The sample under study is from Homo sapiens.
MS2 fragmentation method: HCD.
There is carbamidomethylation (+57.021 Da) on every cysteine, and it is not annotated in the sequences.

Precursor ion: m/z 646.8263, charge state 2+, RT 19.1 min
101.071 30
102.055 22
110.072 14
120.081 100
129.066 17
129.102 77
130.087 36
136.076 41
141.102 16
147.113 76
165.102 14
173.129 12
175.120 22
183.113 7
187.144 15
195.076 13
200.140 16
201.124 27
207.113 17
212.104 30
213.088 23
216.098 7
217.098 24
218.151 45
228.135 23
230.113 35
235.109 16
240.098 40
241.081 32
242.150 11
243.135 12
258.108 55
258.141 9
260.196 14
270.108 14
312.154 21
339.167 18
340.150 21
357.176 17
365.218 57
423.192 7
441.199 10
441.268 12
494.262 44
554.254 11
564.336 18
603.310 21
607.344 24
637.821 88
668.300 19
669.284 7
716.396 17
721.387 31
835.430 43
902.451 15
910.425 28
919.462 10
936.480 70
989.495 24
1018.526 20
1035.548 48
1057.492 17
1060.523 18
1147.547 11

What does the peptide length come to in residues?
11 residues long.

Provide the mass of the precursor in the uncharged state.
Using (m/z − 1.00728) × 2, the mass is 1291.638 Da.

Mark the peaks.
y1: 147.113
y2: 218.151
y3: 365.218
y4: 494.262
y5: 607.344
y6: 721.387
y7: 835.430
y8: 936.480
y9: 1035.548
b2: 258.108
b3: 357.176
y1-H2O: 129.102
y1-NH3: 130.087
y2-H2O: 200.140
y2-NH3: 201.124
y9-NH3: 1018.526
b2-H2O: 240.098
b2-NH3: 241.081
b3-H2O: 339.167
b3-NH3: 340.150
b4-NH3: 441.199
b5-H2O: 554.254
b6-H2O: 668.300
b6-NH3: 669.284
b8-H2O: 910.425
b9-H2O: 1057.492
a1: 101.071
a2: 230.113
p-H2O²⁺: 637.821
int. TN: 216.098
int. NL: 228.135
int. LE: 243.135
immonium E: 102.055
immonium F: 120.081

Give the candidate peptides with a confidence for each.
QEVTNNLEFAK [99%]

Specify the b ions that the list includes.
b2 and b3.

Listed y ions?
y1, y2, y3, y4, y5, y6, y7, y8 and y9.

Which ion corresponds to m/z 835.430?
Identity of m/z 835.430: y7 - the last 7 residues (NNLEFAK), charge 1+.

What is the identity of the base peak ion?
The signal at m/z 120.081 is annotated immonium F: the immonium ion of phenylalanine.